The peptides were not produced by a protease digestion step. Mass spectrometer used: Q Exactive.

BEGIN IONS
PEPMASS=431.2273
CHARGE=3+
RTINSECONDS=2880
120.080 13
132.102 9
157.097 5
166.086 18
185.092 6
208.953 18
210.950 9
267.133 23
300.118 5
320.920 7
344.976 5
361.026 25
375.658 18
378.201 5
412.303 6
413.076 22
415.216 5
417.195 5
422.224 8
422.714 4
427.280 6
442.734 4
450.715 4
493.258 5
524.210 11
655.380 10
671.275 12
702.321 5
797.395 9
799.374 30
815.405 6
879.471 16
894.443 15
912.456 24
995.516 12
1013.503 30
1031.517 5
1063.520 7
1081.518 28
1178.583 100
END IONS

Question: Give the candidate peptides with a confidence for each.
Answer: LPSDSHFKITF [99%]

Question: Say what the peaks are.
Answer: 166.086 y1; 267.133 y2; 655.380 y5; 879.471 y7; 1178.583 y10; 912.456 b8; 1063.520 y9-H2O; 894.443 b8-H2O; 157.097 internal PS-CO; 185.092 internal PS; 300.118 internal PSD; 524.210 internal PSDSH; 671.275 internal PSDSHF; 120.080 imm F

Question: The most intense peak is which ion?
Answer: The identity of the m/z 1178.583 peak is y10: the last 10 residues (PSDSHFKITF), charge 1+.

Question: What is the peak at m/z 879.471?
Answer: The m/z 879.471 peak is y7, meaning the last 7 residues (SHFKITF), charge 1+.

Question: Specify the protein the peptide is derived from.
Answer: Serine protease FAM111B (FAM111B, Q6SJ93), residues 150 to 160.